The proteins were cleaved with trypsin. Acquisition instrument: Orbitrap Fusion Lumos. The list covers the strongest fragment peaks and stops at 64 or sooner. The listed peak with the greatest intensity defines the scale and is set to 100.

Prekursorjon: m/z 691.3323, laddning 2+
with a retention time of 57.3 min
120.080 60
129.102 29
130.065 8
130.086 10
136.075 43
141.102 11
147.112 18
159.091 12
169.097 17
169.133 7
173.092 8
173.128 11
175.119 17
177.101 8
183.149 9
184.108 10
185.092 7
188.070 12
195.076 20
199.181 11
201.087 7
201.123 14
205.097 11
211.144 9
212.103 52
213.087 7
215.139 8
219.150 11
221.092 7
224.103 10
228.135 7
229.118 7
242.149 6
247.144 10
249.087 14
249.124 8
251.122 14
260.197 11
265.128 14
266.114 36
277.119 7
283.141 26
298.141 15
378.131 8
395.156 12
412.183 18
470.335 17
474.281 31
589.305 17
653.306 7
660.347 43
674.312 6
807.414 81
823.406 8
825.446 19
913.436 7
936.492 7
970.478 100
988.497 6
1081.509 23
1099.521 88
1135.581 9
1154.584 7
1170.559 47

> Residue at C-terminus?
W, tryptophan.

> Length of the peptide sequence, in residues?
11 amino acid residues.

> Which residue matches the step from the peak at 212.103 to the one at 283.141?
The interval measures 71.038 and matches alanine (A), residue mass 71.037.

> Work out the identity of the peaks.
970.48 (y(7)); 1099.52 (y(8)); 807.41 (y(6)); 120.08 (Imm-F); 212.10 (b(2)); 1170.56 (y(9)); 660.35 (y(5)); 136.08 (Imm-Y); 266.11 (b(3)-NH3); 474.28 (y(3)); 283.14 (b(3)); 1081.51 (y(8)-H2O); 195.08 (b(2)-NH3); 412.18 (b(4)); 589.31 (y(4)); 169.10 (int(PA)); 298.14 (int(PAE)); 265.13 (b(3)-H2O); 159.09 (Imm-W); 395.16 (b(4)-NH3); 205.10 (y(1)); 141.10 (int(PA-CO)); 184.11 (a(2)); 173.09 (int(AE-CO)); 201.09 (int(AE))

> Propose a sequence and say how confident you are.
1) NPAEYFADRLW (prob. 0.99)

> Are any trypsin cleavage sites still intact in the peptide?
Cleavage did not occur after R9; the total is 1.

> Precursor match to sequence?
Calculation gives m/z 691.3304, hence an error of +2.7 ppm.

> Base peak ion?
The identity of the m/z 970.478 peak is y(7): the last 7 residues (YFADRLW), charge 1+.

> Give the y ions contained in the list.
y1, y3, y4, y5, y6, y7, y8 and y9.